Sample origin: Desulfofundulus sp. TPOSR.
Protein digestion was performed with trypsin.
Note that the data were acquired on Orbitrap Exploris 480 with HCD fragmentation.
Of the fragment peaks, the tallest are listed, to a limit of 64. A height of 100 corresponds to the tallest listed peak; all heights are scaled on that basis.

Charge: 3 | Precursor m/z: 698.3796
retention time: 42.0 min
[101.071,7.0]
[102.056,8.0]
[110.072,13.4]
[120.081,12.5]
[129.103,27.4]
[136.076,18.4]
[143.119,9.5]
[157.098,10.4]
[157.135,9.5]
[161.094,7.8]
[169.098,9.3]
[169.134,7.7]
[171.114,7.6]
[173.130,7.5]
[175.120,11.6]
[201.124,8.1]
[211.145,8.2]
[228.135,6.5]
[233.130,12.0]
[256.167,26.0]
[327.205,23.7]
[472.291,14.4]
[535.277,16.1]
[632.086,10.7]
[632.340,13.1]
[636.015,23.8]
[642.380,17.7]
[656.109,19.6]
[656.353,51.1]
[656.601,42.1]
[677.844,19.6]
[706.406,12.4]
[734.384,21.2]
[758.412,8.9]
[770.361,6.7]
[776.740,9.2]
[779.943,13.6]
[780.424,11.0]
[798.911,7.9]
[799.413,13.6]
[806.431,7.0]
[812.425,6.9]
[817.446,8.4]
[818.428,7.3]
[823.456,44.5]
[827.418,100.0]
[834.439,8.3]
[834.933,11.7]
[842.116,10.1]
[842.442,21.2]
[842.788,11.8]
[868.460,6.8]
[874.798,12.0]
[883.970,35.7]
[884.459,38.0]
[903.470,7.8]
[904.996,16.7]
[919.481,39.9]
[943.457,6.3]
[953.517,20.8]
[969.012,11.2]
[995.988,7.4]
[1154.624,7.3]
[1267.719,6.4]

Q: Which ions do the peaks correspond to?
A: E immonium = 102.056, a2 = 129.103, Y immonium = 136.076, b2 = 157.098, y1 = 175.120, y4-NH3²⁺ = 228.135, b3 = 256.167, b4 = 327.205, y4 = 472.291, y8²⁺ = 535.277, y11²⁺ = 677.844, y12²⁺ = 734.384, y13²⁺ = 798.911, y13²⁺ M+1 = 799.413, y14²⁺ = 827.418, y15²⁺ = 883.970, y16²⁺ = 919.481, y17²⁺ = 969.012

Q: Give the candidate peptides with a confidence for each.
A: GVVAIGEIGLDYYRDLSPR 0.90

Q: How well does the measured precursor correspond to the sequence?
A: Compared with the calculated m/z (698.3724), the error amounts to +10.3 ppm.

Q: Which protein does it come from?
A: TatD DNase family protein (SAMN02745219_02115, A0A1M6HVH7, Desulfofundulus thermosubterraneus), residues 88 to 106.

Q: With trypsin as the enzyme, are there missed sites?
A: Cleavage was missed after R14, for a total of 1.

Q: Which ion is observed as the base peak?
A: The ion at m/z 827.418 is y14²⁺, corresponding to the last 14 residues (GEIGLDYYRDLSPR), charge 2+.